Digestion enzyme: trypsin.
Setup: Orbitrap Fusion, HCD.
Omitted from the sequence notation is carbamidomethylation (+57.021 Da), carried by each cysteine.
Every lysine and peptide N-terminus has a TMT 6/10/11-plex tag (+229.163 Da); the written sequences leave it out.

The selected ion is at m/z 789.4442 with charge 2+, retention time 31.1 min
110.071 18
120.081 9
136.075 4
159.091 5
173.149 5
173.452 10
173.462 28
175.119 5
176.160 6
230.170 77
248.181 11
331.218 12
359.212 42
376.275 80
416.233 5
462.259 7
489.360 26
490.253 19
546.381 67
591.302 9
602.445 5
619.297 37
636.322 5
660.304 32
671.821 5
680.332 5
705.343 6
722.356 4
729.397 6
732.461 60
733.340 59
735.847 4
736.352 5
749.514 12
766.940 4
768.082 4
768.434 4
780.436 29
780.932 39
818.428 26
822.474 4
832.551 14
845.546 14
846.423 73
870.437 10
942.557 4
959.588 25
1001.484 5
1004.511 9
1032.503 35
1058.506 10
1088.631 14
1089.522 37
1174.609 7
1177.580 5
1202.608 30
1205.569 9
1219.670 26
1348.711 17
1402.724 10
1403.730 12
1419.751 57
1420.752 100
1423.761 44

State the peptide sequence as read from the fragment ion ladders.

Precursor (2+) at m/z 789.4442: neutral mass 1576.874 Da.

y series, reading in from the C-terminus, initial value water plus a proton (19.018):
y1 376.275: +357.257 = K(+229.16)
y2 489.360: +113.085 = L/I
y3 546.381: +57.021 = G
y4 732.461: +186.080 = W
y5 845.546: +113.085 = L/I
y6 959.588: +114.042 = N
y7 1088.631: +129.043 = E
y8 1219.670: +131.039 = M
Delta (MH+ - last y): 358.21 = E with the terminal +229.16

Starting from a proton (1.007), the b series reads from the N-terminus:
b1 359.212: +358.205 = E with the terminal +229.16
b2 490.253: +131.041 = M
b3 619.297: +129.044 = E
b4 733.340: +114.043 = N
b5 846.423: +113.083 = L/I
b6 1032.503: +186.080 = W
b7 1089.522: +57.019 = G
b8 1202.608: +113.086 = L/I
What is left from the last b ion to MH+ less water: 357.26 = K(+229.16)

The sequence assigned to this spectrum is EMENLWGIK, and its computed mass is 1576.869 Da. The masses do not tell L from I, so that choice is not read from the ladders.

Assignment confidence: firm
Peak identities:
376.275: y1
230.170: tag ion
846.423: b5
546.381: y3
732.461: y4
733.340: b4
359.212: b1
780.932: precursor-NH3²⁺
1089.522: b7
619.297: b3
1032.503: b6
1202.608: b8
780.436: precursor-H2O²⁺
1219.670: y8
489.360: y2
818.428: a5
959.588: y6
490.253: b2
1088.631: y7
845.546: y5
331.218: a1
1004.511: a6
591.302: a3
462.259: a2
1174.609: a8
705.343: a4
159.091: W immonium
942.557: y6-NH3